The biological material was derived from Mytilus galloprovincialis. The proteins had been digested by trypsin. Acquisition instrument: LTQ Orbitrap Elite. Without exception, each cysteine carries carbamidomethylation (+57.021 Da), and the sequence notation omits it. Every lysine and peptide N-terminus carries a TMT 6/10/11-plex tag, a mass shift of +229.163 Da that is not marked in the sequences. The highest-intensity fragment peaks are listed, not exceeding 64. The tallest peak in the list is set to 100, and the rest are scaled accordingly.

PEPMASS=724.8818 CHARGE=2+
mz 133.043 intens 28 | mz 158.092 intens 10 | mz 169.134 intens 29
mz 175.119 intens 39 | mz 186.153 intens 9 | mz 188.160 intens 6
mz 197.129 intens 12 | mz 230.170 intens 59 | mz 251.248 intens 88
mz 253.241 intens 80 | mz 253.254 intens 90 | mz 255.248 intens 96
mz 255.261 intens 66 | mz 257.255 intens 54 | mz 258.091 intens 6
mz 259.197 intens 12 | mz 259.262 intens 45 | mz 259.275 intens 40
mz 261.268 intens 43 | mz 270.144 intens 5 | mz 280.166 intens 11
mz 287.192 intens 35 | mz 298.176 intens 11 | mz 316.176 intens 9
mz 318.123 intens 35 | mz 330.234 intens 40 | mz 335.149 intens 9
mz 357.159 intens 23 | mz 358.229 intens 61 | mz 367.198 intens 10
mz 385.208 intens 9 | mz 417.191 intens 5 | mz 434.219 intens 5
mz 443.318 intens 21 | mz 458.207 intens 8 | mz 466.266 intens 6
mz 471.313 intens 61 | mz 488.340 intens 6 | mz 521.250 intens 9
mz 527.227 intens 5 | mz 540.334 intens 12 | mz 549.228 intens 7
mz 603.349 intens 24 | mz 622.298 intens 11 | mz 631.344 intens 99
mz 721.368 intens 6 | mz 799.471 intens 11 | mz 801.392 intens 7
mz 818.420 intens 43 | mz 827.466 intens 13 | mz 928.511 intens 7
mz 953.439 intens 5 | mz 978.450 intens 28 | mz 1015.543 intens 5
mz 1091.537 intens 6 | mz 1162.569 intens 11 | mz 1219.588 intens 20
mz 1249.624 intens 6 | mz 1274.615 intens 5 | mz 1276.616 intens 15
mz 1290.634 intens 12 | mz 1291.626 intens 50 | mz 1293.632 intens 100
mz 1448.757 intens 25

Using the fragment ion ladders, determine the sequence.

Converting the precursor at m/z 724.8818 (2+) to neutral mass gives 1447.749 Da.

Starting from water plus a proton (19.018), the y series reads from the C-terminus:
y1 175.119: +156.101 = R
y2 335.149: +160.030 = C(+57.02)
y3 434.219: +99.070 = V
y4 521.250: +87.031 = S
y5 622.298: +101.048 = T
y6 721.368: +99.070 = V
y7 818.420: +97.052 = P
y8 978.450: +160.030 = C(+57.02)
y9 1091.537: +113.087 = L/I
y10 1162.569: +71.032 = A
From the final y ion to the whole peptide (MH+): 286.19 = G with the terminal +229.16

b fragments, read from the N-terminus, starting with one proton (1.007):
b1 287.192: +286.185 = G with the terminal +229.16
b2 358.229: +71.037 = A
b3 471.313: +113.084 = L/I
b4 631.344: +160.031 = C(+57.02)
b6 827.466: +196.122 = tentatively P + V, order unknown
b7 928.511: +101.045 = T
b8 1015.543: +87.032 = S
Taking water and the last b ion from MH+ leaves 415.20 = a stretch of undetermined residues

This spectrum was matched to GAICPVTSVCR, which has a computed mass of 1447.748 Da. The steps do not tell L from I, so the letters chosen there are not shown by the ladders.

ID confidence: 99%
Ion assignments: 133.043 [immonium C(cam)]; 158.092 [y1-17]; 175.119 [y1]; 230.170 [intact tag]; 259.197 [a1]; 280.166 [internal PVT-18]; 287.192 [b1]; 298.176 [internal PVT]; 318.123 [y2-17]; 330.234 [a2]; 335.149 [y2]; 357.159 [internal CPV]; 358.229 [b2]; 385.208 [internal PVTS]; 417.191 [y3-17]; 434.219 [y3]; 443.318 [a3]; 458.207 [internal CPVT]; 471.313 [b3]; 521.250 [y4]; 603.349 [a4]; 622.298 [y5]; 631.344 [b4]; 721.368 [y6]; 799.471 [a6]; 801.392 [y7-17]; 818.420 [y7]; 827.466 [b6]; 928.511 [b7]; 978.450 [y8]; 1015.543 [b8]; 1091.537 [y9]; 1162.569 [y10]; 1448.757 [prec]